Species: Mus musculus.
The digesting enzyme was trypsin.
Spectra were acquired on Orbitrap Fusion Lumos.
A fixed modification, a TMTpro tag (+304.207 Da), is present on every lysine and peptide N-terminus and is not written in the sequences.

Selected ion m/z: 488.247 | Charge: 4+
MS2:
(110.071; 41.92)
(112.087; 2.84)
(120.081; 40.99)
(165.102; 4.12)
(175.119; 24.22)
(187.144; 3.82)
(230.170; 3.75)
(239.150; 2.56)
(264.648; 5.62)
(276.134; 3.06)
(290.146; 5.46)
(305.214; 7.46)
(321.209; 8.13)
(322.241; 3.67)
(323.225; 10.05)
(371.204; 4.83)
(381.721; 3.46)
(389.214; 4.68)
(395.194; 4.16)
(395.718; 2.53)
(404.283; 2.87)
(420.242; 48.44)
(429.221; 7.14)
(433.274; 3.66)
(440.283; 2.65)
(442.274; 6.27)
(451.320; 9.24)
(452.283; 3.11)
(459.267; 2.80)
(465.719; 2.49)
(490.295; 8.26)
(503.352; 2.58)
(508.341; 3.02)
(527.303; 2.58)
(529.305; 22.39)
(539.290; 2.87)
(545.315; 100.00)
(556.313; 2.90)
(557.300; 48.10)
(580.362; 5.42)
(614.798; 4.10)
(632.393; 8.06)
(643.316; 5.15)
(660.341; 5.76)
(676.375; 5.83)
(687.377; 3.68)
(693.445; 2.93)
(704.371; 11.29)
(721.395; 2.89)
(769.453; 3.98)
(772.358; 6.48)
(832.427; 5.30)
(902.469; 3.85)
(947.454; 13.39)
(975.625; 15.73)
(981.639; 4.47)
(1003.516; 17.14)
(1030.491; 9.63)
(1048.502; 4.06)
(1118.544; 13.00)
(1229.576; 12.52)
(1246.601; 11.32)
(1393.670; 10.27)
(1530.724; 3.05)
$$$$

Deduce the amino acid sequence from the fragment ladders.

The precursor sits at m/z 488.247 with charge 4+, so the neutral mass is 1948.959 Da.

y ions read from the C-terminal end; the starting point is water plus a proton (19.018):
y1 175.119: +156.101 = R
y2 290.146: +115.027 = D
y4 545.315: +255.169 = a gap (could be R + V, in either order)
y5 660.341: +115.026 = D
y7 902.469: +242.128 = a gap (could be E + L/I, in either order)
y8 1003.516: +101.047 = T
y9 1118.544: +115.028 = D
y10 1246.601: +128.057 = Q
y11 1393.670: +147.069 = F
y12 1530.724: +137.054 = H
MH+ - last y ion: 419.24 = D with the terminal +304.21

Take a proton (1.007) as the start and read the b series from the N-terminus:
b1 420.242: +419.235 = D with the terminal +304.21
b2 557.300: +137.058 = H
b3 704.371: +147.071 = F
b4 832.427: +128.056 = Q
b5 947.454: +115.027 = D
b6 1048.502: +101.048 = T

These singly charged ions give only part of the sequence: DHFQDT[gap 242.128]D[gap 255.169]DR.

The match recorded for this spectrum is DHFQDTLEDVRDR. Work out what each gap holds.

LE weighs 242.127, for the gap of 242.128.
VR weighs 255.170, for the gap of 255.169.
Calculated mass 1948.956 Da; observed 1948.959 Da.

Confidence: 99%
Ions assigned: imm(H) 110.071, imm(R-NH3) 112.087, imm(F) 120.081, y1+ 175.119, y4-NH3++ 264.648, int(FQ) 276.134, y2+ 290.146, cleaved tag 305.214, int(DVR) 371.204, y6++ 395.194, b1+ 420.242, y3-NH3+ 429.221, b5-NH3++ 465.719, y4-H2O+ 527.303, a2+ 529.305, b2-H2O+ 539.290, y4+ 545.315, b2+ 557.300, y10-H2O++ 614.798, y5-NH3+ 643.316, y5+ 660.341, a3+ 676.375, b3+ 704.371, y6-NH3+ 772.358, b4+ 832.427, y7+ 902.469, b5+ 947.454, y8+ 1003.516, b6-H2O+ 1030.491, b6+ 1048.502, y9+ 1118.544, y10-NH3+ 1229.576, y10+ 1246.601, y11+ 1393.670, y12+ 1530.724